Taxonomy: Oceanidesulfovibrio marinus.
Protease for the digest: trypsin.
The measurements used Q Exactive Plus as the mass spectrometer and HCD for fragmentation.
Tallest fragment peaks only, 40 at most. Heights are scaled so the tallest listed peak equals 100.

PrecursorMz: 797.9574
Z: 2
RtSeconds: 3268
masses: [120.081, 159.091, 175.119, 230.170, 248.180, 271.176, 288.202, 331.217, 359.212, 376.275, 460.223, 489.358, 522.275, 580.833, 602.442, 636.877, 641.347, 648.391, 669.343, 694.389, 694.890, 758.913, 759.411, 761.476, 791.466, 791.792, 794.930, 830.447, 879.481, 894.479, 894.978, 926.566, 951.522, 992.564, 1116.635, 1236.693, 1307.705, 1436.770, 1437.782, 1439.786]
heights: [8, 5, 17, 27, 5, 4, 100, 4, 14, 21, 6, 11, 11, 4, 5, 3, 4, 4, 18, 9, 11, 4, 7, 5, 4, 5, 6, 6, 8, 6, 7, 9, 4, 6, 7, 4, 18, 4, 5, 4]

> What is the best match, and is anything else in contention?
[TMT6plex]-EYFPLIVTDIR
Certainty: 99%
Close rivals: none in contention

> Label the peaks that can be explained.
120.081 -> imm. F, 175.119 -> y1, 230.170 -> intact tag, 271.176 -> y2-NH3, 288.202 -> y2, 331.217 -> a1, 359.212 -> b1, 522.275 -> b2, 641.347 -> a3, 669.343 -> b3, 879.481 -> b5, 926.566 -> y8, 992.564 -> b6, 1236.693 -> y10, 1307.705 -> b9

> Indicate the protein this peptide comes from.
Sigma-54-dependent Fis family transcriptional regulator (DQK91_20225, A0A6P1ZF02), residues 43 to 53.

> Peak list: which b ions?
b1, b2, b3, b5, b6 and b9.

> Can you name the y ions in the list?
y1, y2, y8 and y10.

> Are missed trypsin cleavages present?
The peptide contains none.